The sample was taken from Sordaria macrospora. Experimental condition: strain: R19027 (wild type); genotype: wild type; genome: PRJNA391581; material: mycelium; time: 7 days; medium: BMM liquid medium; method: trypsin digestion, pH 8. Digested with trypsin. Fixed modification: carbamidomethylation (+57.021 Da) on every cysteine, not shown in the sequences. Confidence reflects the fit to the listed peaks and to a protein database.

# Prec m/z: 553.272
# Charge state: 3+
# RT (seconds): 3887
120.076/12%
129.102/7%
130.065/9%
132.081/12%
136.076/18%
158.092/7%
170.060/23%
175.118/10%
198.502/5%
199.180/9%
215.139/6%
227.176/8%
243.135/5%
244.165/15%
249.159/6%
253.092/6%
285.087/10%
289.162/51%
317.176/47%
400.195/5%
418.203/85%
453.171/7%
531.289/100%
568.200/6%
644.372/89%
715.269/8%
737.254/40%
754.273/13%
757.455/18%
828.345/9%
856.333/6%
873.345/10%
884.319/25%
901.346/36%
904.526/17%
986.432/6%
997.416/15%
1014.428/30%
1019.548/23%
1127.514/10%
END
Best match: WDEAHDFILLEGGR (confidence 0.99)
Modified residues: none
Chemical formula: C75H108N20O23
Explained intensity: 67%
Bond coverage: 8 of 13
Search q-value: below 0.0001
Source protein: Alpha/beta hydrolase fold-3 domain-containing protein (SMACR_06359, A0A8S8ZL27)
Protein positions: 365-378
Species: Sordaria macrospora
Observed mass: 1656.794 Da
Peak identities: {"y5": 531.289, "y6": 644.372, "y4": 418.203, "y3": 289.162, "b7": 901.346, "b8": 1014.428, "y9": 1019.548, "y7": 757.455, "y8": 904.526, "b6": 754.273, "b9": 1127.514, "a7": 873.345, "y1": 175.118, "internal IL-CO": 199.180, "internal IL": 227.176, "y1-NH3": 158.092, "internal DEAH": 453.171, "a8": 986.432, "internal HD": 253.092, "internal LE-CO": 215.139, "internal LE": 243.135, "y4-H2O": 400.195}